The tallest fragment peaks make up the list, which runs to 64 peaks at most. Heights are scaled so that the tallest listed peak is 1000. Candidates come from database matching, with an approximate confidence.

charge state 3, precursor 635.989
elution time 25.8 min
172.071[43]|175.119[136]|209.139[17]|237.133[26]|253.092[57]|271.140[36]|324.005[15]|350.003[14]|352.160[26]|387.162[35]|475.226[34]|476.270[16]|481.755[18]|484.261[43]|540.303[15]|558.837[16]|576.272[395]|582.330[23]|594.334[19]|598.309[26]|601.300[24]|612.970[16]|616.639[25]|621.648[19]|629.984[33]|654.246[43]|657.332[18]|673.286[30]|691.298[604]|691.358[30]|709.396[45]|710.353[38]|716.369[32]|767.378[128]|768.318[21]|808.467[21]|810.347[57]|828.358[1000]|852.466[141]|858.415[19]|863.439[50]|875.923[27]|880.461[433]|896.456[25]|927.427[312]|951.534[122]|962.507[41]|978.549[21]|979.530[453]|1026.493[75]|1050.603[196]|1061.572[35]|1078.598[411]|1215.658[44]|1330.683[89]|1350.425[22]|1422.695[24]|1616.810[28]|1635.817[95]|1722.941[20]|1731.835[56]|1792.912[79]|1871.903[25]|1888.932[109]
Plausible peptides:
1. NGVGRPEGIVVHDTANDR (high, 99%)
Modified residues: none | Chemical formula: C78H128N28O28 | Theoretical neutral mass: 1904.9453 Da | Intensity explained: 88% | Cleavages seen: 14 of 17 | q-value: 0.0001 | Precursor neutral mass: 1904.945 Da | Order not shown by the fragments: G4-R5, P6-E7, A15-N16
Labelled peaks: 175.119 y1+; 475.226 y4+; 576.272 y5+; 691.298 y6+; 828.358 y7+; 927.427 y8+; 1026.493 y9+; 1422.695 y13+; 1635.817 y15+; 896.456 y17++; 172.071 b2+; 271.140 b3+; 484.261 b5+; 710.353 b7+; 767.378 b8+; 880.461 b9+; 979.530 b10+; 1078.598 b11+; 1215.658 b12+; 1330.683 b13+; 716.369 b14++; 1616.810 b16+; 1731.835 b17+; 387.162 y3-NH3+; 673.286 y6-H2O+; 810.347 y7-H2O+; 863.439 b9-NH3+; 962.507 b10-NH3+; 481.755 b10-NH3++; 1061.572 b11-NH3+; 657.332 b13-NH3++; 852.466 a9+; 951.534 a10+; 1050.603 a11+; 629.984 precursor-H2O+++; 209.139 int(VH-CO); 237.133 int(VH); 253.092 int(HD); 352.160 int(VHD)

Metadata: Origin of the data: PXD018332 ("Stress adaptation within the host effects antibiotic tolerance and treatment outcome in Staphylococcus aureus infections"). Derived from Staphylococcus aureus. The study asks how host-mediated stress (acidic pH, neutrophils, murine abscesses) and antibiotic treatment promote antibiotic-tolerant persisters in Staphylococcus aureus. Proteomics of insoluble protein fractions was used to link protein aggregation with dormancy and regrowth. Enzyme used for proteolysis: trypsin. Recorded on Q Exactive.